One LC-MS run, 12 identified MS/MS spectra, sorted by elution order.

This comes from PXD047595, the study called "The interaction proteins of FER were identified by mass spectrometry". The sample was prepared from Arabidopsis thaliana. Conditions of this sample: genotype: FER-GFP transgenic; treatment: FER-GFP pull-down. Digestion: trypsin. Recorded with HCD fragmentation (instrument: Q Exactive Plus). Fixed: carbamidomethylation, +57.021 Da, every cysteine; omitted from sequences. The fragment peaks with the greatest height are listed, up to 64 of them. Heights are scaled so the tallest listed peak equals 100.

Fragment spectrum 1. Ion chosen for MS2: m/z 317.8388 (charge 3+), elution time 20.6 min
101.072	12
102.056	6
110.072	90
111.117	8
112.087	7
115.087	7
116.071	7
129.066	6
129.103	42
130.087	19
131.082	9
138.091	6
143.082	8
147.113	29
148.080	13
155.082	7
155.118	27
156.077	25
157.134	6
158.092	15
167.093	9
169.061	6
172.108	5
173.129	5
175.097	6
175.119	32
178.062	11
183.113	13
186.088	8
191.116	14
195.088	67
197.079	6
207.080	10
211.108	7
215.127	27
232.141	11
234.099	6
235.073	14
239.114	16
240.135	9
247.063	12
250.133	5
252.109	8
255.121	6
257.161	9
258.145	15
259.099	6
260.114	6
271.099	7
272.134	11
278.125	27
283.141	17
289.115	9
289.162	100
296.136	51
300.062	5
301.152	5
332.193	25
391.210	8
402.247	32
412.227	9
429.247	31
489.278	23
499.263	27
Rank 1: GHTLNPGQK
Est. probability: 99%
Other possibilities: none
Elemental formula: C40H66N14O13
Share of listed intensity explained: 45%
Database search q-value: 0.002
Protein match: Probable NADH dehydrogenase [ubiquinone] 1 alpha subcomplex subunit 12 (At3g03100, Q9M9M9)
Residues: 137-145
Species: Arabidopsis thaliana
Order not fixed by the main ion series: G1-H2, L4-N5
Annotation:
110.072	Imm-H
195.088	b2
296.136	b3
129.103	y1-H2O
429.247	y4
147.113	y1
215.127	y4^2+
278.125	b3-H2O
332.193	y3
130.087	y1-NH3
283.141	int PGQ
258.145	y2-NH3
101.072	Imm-Q
257.161	y2-H2O
167.093	a2
391.210	b4-H2O
138.091	y2^2+

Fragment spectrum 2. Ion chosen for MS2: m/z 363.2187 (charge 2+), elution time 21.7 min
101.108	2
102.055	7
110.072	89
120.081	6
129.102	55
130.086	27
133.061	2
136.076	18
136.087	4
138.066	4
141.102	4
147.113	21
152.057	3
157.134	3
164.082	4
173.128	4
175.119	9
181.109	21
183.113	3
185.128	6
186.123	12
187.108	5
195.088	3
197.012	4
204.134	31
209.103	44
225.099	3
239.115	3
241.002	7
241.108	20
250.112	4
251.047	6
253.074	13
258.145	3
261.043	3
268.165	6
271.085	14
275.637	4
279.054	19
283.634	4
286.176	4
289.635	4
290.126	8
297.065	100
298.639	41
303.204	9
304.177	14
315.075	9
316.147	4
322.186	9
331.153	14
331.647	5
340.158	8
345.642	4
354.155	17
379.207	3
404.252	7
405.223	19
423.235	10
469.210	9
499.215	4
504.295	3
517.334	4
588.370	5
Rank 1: HAITVGK
Est. probability: 99%
Other possibilities: none
Elemental formula: C32H56N10O9
Share of listed intensity explained: 49%
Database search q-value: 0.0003
Order not fixed by the main ion series: none
Annotation:
110.072	Imm-H
129.102	y1-H2O
209.103	b2
204.134	y2
130.086	y1-NH3
147.113	y1
181.109	a2
405.223	b4-H2O
304.177	b3-H2O
186.123	y2-H2O
423.235	b4
303.204	y3
322.186	b3
404.252	y4
187.108	y2-NH3
588.370	y6
286.176	y3-NH3
517.334	y5
258.145	int TVG
504.295	b5-H2O
101.108	Imm-K

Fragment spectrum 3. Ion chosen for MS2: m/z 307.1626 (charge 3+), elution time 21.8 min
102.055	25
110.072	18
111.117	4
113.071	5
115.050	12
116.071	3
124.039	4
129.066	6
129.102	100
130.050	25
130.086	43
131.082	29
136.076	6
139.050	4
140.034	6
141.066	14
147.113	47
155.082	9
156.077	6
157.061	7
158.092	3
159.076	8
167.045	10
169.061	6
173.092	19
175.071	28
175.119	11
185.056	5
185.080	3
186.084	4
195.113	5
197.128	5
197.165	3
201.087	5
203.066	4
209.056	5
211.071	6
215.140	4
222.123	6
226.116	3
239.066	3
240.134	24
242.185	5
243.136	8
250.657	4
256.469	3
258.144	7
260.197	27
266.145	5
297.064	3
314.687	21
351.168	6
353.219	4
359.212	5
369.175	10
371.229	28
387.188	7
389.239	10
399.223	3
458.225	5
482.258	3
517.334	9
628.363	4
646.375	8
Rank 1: DSAEKELK
Est. probability: 99%
Other possibilities: none
Elemental formula: C38H66N10O16
Share of listed intensity explained: 53%
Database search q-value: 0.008
Order not fixed by the main ion series: D1-S2
Annotation:
129.102	y1-H2O
147.113	y1
130.086	y1-NH3
371.229	y3-H2O
175.071	a2
260.197	y2
102.055	Imm-E
314.687	y5-H2O^2+
389.239	y3
517.334	y4
646.375	y5
387.188	b7^2+
359.212	y6^2+
185.056	b2-H2O
242.185	y2-H2O
458.225	int AEKE
250.657	y4-NH3^2+
628.363	y5-H2O
203.066	b2

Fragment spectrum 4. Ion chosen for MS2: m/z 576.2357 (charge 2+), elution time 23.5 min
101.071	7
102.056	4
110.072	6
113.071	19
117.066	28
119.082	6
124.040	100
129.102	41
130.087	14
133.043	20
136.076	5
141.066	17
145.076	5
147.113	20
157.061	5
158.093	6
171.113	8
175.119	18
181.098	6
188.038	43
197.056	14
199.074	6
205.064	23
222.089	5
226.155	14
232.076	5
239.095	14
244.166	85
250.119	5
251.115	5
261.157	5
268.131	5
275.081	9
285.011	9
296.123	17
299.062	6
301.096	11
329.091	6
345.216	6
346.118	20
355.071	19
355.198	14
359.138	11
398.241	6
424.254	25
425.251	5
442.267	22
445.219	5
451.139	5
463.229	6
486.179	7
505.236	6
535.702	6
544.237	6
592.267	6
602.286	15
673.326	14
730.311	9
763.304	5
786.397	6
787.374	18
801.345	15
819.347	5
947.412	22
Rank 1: GM(+15.99)CNACPTPK
Est. probability: 99%
Other possibilities: none
Elemental formula: C44H74N14O16S3
Share of listed intensity explained: 45%
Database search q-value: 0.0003
Order not fixed by the main ion series: G1-M2
Annotation:
244.166	y2
129.102	y1-H2O
424.254	y4-H2O
205.064	b2
947.412	y8
442.267	y4
346.118	int CNA
147.113	y1
133.043	Imm-C(cam)
787.374	y7
141.066	b2-CH4SO
602.286	y5
226.155	y2-H2O
130.087	y1-NH3
673.326	y6
301.096	b3-CH4SO
359.138	int CPT
486.179	b5-CH4SO
544.237	parent-CH4SO^2+
345.216	y3

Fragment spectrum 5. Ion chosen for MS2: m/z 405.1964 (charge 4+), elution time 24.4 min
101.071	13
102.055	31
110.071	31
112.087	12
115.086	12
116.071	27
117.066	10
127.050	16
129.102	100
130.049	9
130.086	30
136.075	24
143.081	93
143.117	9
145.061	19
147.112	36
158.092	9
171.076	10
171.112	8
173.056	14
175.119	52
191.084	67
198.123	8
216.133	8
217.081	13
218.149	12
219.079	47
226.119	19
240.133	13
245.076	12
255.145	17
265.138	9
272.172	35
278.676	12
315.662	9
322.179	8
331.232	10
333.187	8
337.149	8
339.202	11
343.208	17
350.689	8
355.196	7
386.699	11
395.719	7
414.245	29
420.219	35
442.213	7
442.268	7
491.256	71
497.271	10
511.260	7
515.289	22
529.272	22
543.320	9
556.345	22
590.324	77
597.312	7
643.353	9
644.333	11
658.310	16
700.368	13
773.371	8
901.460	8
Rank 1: SGDEAEKKEETAAPR
Est. probability: 99%
Other possibilities: none
Elemental formula: C65H108N20O28
Share of listed intensity explained: 22%
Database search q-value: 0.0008
Order not fixed by the main ion series: S1-G2, D3-K7
Annotation:
175.119	y1
272.172	y2
102.055	Imm-E
414.245	y4
515.289	y5
145.061	b2
255.145	y2-NH3
343.208	y3
127.050	b2-H2O
112.087	Imm-R-NH3
644.333	y6
117.066	a2
158.092	y1-NH3
901.460	y8
773.371	y7

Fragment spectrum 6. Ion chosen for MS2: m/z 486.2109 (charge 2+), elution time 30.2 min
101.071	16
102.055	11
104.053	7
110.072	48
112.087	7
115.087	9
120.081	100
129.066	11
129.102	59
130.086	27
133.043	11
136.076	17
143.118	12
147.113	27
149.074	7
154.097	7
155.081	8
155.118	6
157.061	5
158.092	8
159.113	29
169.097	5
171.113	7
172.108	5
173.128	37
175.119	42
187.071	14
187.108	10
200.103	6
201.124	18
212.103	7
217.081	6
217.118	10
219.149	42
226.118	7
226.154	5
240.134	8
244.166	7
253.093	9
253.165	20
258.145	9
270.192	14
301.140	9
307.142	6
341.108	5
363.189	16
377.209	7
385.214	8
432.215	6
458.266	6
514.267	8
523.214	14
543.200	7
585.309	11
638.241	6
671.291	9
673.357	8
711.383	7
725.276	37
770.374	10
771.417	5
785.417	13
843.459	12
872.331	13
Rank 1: VFSDCSEK
Est. probability: 99%
Other possibilities: none
Elemental formula: C40H62N10O16S
Share of listed intensity explained: 39%
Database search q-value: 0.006
Order not fixed by the main ion series: S6-E7
Annotation:
120.081	Imm-F
129.102	y1-H2O
219.149	a2
725.276	y6
147.113	y1
130.086	y1-NH3
363.189	y3
523.214	y4
872.331	y7
133.043	Imm-C(cam)
102.055	Imm-E
258.145	y2-H2O
638.241	y5

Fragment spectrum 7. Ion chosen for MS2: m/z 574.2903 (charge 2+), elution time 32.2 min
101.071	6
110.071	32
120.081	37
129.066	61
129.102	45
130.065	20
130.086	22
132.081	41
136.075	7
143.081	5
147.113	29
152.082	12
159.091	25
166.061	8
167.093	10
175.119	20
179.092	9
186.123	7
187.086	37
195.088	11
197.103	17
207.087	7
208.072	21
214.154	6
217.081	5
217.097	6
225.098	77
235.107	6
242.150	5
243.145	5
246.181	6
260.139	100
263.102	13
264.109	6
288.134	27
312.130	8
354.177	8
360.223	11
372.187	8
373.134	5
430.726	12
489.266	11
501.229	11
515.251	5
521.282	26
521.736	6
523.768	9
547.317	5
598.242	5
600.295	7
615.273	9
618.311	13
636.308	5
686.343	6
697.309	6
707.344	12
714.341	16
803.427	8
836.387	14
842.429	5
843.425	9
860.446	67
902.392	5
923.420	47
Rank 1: TWGGKEENVK
Est. probability: 99%
Other possibilities: none
Elemental formula: C50H78N14O17
Share of listed intensity explained: 40%
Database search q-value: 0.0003
Order not fixed by the main ion series: G4-K5
Annotation:
260.139	a2
860.446	y8
129.102	y1-H2O
147.113	y1
288.134	b2
159.091	Imm-W
130.086	y1-NH3
618.311	y5
430.726	y8^2+
489.266	y4
501.229	int KEEN
360.223	y3
523.768	y9^2+
843.425	y8-NH3
372.187	int GGKE
803.427	y7
600.295	y5-H2O
246.181	y2
373.134	int EEN
902.392	b8
515.251	y9-NH3^2+
842.429	y8-H2O
243.145	int GGK
Looks chimeric with: SHSEADQFAR (2+, m/z 574.26): y1 175.119, b2 225.098, b3 312.130, y4 521.282, y5 636.308, y6 707.344, y7 836.387, y8 923.420

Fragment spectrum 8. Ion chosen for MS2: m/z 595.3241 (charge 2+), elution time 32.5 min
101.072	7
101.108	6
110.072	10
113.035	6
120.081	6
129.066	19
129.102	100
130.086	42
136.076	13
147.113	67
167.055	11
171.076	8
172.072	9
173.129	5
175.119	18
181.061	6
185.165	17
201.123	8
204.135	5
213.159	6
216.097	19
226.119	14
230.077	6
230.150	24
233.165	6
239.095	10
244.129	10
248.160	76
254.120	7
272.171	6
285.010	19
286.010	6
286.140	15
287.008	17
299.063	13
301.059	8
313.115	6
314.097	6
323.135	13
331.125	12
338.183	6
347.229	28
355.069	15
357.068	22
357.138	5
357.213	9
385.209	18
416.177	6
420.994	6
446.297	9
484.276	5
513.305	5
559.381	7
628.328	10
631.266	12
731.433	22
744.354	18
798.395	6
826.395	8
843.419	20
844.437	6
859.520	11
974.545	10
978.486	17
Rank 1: TNDKGDLVVTK
Est. probability: 99%
Other possibilities: none
Elemental formula: C50H88N14O19
Share of listed intensity explained: 64%
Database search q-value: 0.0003
Order not fixed by the main ion series: T1-N2, G5-D6
Annotation:
129.102	y1-H2O
248.160	y2
147.113	y1
130.086	y1-NH3
347.229	y3
230.150	y2-H2O
731.433	y7
843.419	b8
216.097	b2
385.209	int GDLV
744.354	b7
185.165	int LV-CO
286.140	int GDL
631.266	b6
331.125	b3
859.520	y8
244.129	int DK
974.545	y9
357.213	y7-H2O^2+
446.297	y4
826.395	b8-NH3
201.123	int VT
559.381	y5
313.115	b3-H2O
230.077	int ND
213.159	int LV
416.177	int DKGD
314.097	b3-NH3
101.108	Imm-K
173.129	int VT-CO

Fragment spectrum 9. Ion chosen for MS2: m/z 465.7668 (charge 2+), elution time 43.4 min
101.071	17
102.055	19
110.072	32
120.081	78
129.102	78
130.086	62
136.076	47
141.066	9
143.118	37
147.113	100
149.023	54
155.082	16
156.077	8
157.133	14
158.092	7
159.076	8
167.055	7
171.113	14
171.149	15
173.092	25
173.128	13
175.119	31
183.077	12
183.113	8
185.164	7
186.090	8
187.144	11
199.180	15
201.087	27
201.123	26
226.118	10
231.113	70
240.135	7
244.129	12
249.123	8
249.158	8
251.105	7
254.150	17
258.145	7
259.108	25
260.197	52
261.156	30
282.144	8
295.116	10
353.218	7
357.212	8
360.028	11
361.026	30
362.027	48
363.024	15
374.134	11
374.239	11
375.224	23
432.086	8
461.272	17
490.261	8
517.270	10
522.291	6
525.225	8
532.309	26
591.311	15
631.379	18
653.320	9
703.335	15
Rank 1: EAVVASLNK
Est. probability: 99%
Other possibilities: none
Elemental formula: C40H71N11O14
Share of listed intensity explained: 33%
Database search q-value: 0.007
Order not fixed by the main ion series: E1-A2
Annotation:
147.113	y1
129.102	y1-H2O
130.086	y1-NH3
261.156	y2
201.087	b2
532.309	y5
173.092	a2
102.055	a1
631.379	y6
461.272	y4
244.129	y2-NH3
183.077	b2-H2O
374.239	y3
357.212	y3-NH3
282.144	b3-H2O
258.145	y5-NH3^2+

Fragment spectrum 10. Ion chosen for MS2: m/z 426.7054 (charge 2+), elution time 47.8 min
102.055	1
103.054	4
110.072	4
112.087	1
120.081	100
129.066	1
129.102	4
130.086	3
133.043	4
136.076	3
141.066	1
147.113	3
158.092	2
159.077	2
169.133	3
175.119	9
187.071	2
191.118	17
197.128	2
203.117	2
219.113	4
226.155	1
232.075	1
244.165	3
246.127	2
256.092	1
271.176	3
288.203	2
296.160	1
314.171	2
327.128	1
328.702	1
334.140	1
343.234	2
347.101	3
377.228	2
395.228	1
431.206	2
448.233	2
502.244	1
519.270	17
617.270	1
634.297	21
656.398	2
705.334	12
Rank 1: FADACLR
Est. probability: 99%
Other possibilities: none
Elemental formula: C36H57N11O11S
Share of listed intensity explained: 80%
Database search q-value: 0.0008
Order not fixed by the main ion series: none
Annotation:
120.081	Imm-F
634.297	y5
519.270	y4
191.118	a2
705.334	y6
175.119	y1
219.113	b2
133.043	Imm-C(cam)
347.101	int DAC
271.176	y2-NH3
158.092	y1-NH3
288.203	y2
431.206	y3-NH3
448.233	y3
159.077	int AD-CO
187.071	int AD
232.075	int AC
617.270	y5-NH3
112.087	Imm-R-NH3
334.140	b3
502.244	y4-NH3

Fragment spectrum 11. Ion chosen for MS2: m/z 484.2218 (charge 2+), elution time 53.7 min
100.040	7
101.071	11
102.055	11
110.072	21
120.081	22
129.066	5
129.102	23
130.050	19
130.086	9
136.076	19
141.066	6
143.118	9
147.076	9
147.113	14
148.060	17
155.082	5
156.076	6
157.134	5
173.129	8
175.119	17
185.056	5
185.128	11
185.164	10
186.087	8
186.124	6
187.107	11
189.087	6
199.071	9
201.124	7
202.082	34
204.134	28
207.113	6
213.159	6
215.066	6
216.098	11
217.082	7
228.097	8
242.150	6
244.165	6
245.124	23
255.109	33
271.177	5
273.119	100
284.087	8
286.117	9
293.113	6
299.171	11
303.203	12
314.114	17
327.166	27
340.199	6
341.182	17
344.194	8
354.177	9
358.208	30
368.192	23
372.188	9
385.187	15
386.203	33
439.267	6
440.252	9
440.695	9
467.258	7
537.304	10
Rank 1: (+42.01)-GDSESFVGK
Est. probability: 99%
Other possibilities: none
Elemental formula: C41H62N10O17
Share of listed intensity explained: 19%
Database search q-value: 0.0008
Order not fixed by the main ion series: S3-E4, S5-F6
Annotation:
204.134	y2
129.102	y1-H2O
120.081	Imm-F
147.113	y1
303.203	y3
187.107	y2-NH3
102.055	Imm-E
537.304	y5
130.086	y1-NH3
284.087	b3-H2O
100.040	b1
186.124	y2-H2O
215.066	b2

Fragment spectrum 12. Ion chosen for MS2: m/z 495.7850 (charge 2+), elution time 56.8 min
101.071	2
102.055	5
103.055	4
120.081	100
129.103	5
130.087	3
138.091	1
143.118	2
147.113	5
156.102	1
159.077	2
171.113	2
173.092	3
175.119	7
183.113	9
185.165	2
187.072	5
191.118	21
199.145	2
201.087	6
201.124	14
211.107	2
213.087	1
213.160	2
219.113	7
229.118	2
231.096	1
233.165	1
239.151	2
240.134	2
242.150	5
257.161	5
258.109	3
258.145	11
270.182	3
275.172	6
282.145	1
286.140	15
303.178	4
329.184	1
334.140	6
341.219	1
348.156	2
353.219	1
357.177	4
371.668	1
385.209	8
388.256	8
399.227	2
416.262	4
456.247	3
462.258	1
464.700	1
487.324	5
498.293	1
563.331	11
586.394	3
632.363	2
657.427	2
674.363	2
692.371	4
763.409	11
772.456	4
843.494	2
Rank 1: FADAVVIQK
Est. probability: 99%
Other possibilities: none
Elemental formula: C46H75N11O13
Share of listed intensity explained: 69%
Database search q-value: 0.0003
Order not fixed by the main ion series: none
Annotation:
120.081	Imm-F
191.118	a2
286.140	int DAV
258.145	y2-NH3
385.209	int DAVV
388.256	y3
219.113	b2
275.172	y2
334.140	b3
257.161	y2-H2O
129.103	y1-H2O
242.150	int IQ
487.324	y4
187.072	int AD
147.113	y1
357.177	int ADAV
772.456	y7
270.182	int AVV
258.109	int ADA
130.087	y1-NH3
586.394	y5
171.113	int AV
213.160	int VI
843.494	y8
143.118	int AV-CO
101.071	Imm-Q
657.427	y6
185.165	int VI-CO
199.145	int VV
159.077	int AD-CO
341.219	int VIQ